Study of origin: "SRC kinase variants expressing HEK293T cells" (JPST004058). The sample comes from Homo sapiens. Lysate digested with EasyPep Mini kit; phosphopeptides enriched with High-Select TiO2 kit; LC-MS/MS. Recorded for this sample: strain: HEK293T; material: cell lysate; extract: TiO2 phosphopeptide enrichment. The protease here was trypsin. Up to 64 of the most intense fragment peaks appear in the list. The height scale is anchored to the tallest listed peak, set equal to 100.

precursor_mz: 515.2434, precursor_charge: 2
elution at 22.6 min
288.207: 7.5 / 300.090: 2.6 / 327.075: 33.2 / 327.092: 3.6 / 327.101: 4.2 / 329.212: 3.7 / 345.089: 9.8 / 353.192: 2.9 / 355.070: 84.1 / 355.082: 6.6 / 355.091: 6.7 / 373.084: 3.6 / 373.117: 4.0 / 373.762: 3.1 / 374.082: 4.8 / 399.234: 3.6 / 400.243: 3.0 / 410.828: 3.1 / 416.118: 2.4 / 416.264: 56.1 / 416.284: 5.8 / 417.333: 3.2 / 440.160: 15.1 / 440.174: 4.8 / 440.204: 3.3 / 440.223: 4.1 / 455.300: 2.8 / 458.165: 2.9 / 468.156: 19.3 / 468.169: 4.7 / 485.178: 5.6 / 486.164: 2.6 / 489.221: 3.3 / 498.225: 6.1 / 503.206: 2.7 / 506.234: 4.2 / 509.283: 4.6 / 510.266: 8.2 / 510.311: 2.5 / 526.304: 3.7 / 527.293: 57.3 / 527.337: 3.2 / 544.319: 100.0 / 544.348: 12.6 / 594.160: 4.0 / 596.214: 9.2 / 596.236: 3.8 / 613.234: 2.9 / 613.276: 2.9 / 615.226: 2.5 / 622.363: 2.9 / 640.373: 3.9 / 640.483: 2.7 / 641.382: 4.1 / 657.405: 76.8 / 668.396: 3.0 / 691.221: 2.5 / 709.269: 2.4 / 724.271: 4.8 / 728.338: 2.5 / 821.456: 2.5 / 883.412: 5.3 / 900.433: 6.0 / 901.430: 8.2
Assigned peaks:
288.207	y2
416.264	y3
544.319	y4
657.405	y5
329.212	y5++
900.433	y6
373.084	b2
486.164	b3
399.234	y3-NH3
527.293	y4-NH3
640.373	y5-NH3
883.412	y6-NH3
355.070	b2-H2O
468.156	b3-H2O
596.214	b4-H2O
724.271	b5-H2O
345.089	a2
458.165	a3
506.234	precursor-H2O++
485.178	int. Y[Phospho]LQ
Peptide: EY[Phospho]LQQLR
Chance of being right: 50%
Other contenders: EY[Phospho]IQQLR (50%)
The I/L forms fit the peaks equally well.